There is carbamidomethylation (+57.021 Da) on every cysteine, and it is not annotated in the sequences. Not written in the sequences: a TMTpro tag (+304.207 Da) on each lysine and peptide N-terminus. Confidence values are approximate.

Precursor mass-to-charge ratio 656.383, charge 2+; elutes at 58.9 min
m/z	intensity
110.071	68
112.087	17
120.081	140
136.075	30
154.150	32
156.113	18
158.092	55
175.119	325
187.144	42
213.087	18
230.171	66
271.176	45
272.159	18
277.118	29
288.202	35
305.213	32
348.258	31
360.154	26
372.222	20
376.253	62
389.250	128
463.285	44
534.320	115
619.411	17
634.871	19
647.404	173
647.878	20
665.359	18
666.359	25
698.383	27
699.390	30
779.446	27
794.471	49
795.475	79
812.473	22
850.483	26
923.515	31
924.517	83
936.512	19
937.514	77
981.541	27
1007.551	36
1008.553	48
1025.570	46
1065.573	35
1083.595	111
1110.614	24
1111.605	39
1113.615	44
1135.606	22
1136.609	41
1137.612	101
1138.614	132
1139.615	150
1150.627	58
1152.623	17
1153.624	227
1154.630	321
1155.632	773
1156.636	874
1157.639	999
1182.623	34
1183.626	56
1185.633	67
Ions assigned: y1+ = 175.119 | b4+ = 647.404 | imm F = 120.081 | y3+ = 389.250 | b3+ = 534.320 | b1+ = 376.253 | y1-NH3+ = 158.092 | b5+ = 794.471 | y2-NH3+ = 271.176 | b2+ = 463.285 | y2+ = 288.202 | tag ion = 305.213 | a1+ = 348.258 | b6+ = 923.515 | y3-NH3+ = 372.222 | y8+ = 936.512 | y5+ = 665.359 | SAL internal = 272.159 | imm R-NH3 = 112.087 | a4+ = 619.411
Likeliest peptide: ASALFETIR - high, 99%
Modifications: only the fixed ones
Molecular formula: C53[13C]7H99N13[15N]2O17
Calculated monoisotopic mass: 1310.7519 Da
Explained intensity: 21%
Backbone bonds with an ion: 8 of 8
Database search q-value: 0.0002
Protein match: Tetratricopeptide repeat protein 28 (TTC28, Q96AY4)
Taxon: Homo sapiens
Neutral mass: 1310.751 Da

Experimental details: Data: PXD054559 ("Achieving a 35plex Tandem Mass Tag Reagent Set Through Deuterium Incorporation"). Sample species: Homo sapiens. Sample conditions: material: cells. Digestion was done with trypsin. Which fragmentation method? HCD.